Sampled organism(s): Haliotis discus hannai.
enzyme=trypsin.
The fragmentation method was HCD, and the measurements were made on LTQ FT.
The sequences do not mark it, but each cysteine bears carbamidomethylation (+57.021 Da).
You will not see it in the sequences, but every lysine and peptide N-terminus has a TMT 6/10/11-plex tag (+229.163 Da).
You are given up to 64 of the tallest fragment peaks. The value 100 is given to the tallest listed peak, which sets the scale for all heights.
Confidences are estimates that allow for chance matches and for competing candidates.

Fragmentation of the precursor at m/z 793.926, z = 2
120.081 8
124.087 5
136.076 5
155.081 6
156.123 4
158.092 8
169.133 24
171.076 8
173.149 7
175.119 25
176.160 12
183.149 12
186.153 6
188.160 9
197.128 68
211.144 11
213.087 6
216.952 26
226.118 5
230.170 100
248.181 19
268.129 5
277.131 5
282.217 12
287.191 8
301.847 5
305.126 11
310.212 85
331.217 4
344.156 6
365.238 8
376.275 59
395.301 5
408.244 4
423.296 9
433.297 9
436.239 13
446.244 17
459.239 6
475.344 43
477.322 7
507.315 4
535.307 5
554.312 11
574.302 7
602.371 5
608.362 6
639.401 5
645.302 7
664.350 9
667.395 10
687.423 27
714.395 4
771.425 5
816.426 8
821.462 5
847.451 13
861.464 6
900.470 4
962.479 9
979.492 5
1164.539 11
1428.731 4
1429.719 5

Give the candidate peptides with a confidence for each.
TDQLEYMTK
Assignment confidence: 0.99

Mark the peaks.
imm. Y (136.076), intact tag (230.170), b1 (331.217), y1 (376.275), b2 (446.244), y2 (477.322), b3 (574.302), y3 (608.362), y4 (771.425), b5 (816.426), y5 (900.470), b6 (979.492)